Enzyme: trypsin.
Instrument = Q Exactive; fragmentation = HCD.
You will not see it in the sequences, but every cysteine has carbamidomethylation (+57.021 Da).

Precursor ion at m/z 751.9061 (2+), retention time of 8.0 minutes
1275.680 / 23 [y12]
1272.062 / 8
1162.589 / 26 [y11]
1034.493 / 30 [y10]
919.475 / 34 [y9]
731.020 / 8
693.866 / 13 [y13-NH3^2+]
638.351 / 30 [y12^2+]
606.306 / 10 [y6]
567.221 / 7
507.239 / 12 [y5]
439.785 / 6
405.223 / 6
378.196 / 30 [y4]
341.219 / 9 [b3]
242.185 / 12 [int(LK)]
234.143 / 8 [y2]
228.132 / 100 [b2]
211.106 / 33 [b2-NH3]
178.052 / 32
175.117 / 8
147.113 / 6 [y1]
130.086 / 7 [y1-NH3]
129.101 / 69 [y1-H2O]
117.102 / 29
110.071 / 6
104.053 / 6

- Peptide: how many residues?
  The peptide is 14 residues long.

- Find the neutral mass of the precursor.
  1501.798 Da, where the mass equals 2 times (m/z − 1.00728).

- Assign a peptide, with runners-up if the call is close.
  VQLKDGQKVEGSSK (99%)

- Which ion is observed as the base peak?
  Assignment for m/z 228.132: b2, i.e. the first 2 residues (VQ), charge 1+.

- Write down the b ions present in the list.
  b2 and b3.

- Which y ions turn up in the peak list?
  y1, y2, y4, y5, y6, y9, y10, y11 and y12.